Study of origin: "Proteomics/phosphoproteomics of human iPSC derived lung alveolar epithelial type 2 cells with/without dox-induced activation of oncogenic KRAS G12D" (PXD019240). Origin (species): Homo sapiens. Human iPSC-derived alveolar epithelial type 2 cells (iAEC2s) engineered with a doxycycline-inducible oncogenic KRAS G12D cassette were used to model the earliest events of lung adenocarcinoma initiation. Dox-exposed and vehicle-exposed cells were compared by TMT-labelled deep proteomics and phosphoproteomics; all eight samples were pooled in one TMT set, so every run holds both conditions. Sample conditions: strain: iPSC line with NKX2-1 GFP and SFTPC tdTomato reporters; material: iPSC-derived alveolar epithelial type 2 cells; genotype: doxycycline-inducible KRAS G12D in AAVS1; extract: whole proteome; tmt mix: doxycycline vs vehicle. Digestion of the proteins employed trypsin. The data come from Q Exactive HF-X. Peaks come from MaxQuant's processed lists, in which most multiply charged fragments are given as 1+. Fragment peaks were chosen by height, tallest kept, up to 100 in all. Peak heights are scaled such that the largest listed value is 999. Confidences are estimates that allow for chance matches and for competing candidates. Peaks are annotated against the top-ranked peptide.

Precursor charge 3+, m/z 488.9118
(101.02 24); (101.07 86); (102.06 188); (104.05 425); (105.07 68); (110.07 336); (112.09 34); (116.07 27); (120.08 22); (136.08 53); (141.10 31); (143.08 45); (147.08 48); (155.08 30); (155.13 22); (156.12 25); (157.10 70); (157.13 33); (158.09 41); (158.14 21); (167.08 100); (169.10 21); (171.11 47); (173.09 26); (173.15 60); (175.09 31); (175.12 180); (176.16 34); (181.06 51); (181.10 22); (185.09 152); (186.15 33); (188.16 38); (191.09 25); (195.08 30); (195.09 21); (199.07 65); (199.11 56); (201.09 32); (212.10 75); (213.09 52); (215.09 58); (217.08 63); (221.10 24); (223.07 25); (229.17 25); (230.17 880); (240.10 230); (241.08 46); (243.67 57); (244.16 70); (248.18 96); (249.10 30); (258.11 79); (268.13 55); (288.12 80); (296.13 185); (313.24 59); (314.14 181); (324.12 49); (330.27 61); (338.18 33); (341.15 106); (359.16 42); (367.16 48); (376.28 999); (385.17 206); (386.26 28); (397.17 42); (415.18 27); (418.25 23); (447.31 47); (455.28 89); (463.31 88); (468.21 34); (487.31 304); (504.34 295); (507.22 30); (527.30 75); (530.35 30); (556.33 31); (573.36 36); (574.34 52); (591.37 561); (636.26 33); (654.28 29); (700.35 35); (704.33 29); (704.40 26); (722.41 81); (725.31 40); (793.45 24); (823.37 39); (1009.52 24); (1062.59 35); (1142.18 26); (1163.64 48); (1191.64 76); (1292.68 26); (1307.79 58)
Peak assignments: y1 376.28, y2 504.34, y3 591.37, y4 722.41, y5 793.45, y7 1009.52, b2 258.11, b3 359.16, y2-NH3 487.31, y2-NH3++ 244.16, y3-H2O 573.36, y3-NH3 574.34, y4-H2O 704.40, b2-H2O 240.10, b2-NH3 241.08, b3-H2O 341.15, b6-H2O 654.28, b7-H2O 725.31, a1 102.06, PS-CO internal 157.10, PS-H2O internal 167.08, TP-CO internal 171.11, EA-CO internal 173.09, TP-H2O internal 181.10, PS internal 185.09, SE-H2O internal 199.07, TP internal 199.11, EA internal 201.09, SE internal 217.08, SEA internal 288.12, PSE-H2O internal 296.13, PSE internal 314.14, PSEA internal 385.17, TPSE internal 415.18, Imm-Q 101.07, Imm-M 104.05, cleaved tag 230.17
First choice: EQTPSEAMSQK(+229.16) (confidence 99%)
Formula: C57[13C]4H102N15[15N]O23S
Calculated mass: 1463.7129 Da
Cleavages seen: 8 of 10
Protein's organism: Homo sapiens